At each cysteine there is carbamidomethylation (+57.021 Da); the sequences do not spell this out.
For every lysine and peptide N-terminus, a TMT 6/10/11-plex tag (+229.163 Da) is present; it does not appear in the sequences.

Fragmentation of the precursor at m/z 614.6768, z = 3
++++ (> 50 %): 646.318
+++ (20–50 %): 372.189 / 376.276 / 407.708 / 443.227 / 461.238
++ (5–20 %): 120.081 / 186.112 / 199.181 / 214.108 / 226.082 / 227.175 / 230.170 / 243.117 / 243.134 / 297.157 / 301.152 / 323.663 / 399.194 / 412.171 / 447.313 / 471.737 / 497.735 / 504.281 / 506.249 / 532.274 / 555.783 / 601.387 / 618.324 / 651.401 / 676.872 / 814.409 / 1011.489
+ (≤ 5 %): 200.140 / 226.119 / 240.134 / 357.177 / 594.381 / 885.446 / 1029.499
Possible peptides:
* ACANPAAGSVILLENL (confidence 85%)
* none of these (confidence 15%)
PTMs: only the fixed ones
Formula: C77[13C]4H137N20[15N]O25S
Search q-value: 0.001
From protein: Phosphoglycerate kinase 1 (PGK1, P00558)
Measured neutral mass: 1841.009 Da
What each peak is:
461.238	b2
532.274	b3
646.318	b4
814.409	b6
885.446	b7
1029.499	b9
357.177	y3-H2O
443.227	b2-H2O
1011.489	b9-H2O
504.281	a3
618.324	a4
240.134	internal-PAA
297.157	internal-PAAG
230.170	whole tag

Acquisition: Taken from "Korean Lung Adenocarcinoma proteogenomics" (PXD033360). organism=Homo sapiens. Conditions of this sample: material: lung tissue; clinical group: never-smoker lung adenocarcinoma without EGFR or ALK alteration; extract: tryptic peptides, high-pH reversed-phase fraction, global proteome; fraction: 11. Enzyme used for proteolysis: trypsin. The fragmentation method was HCD, and the measurements were made on Q Exactive.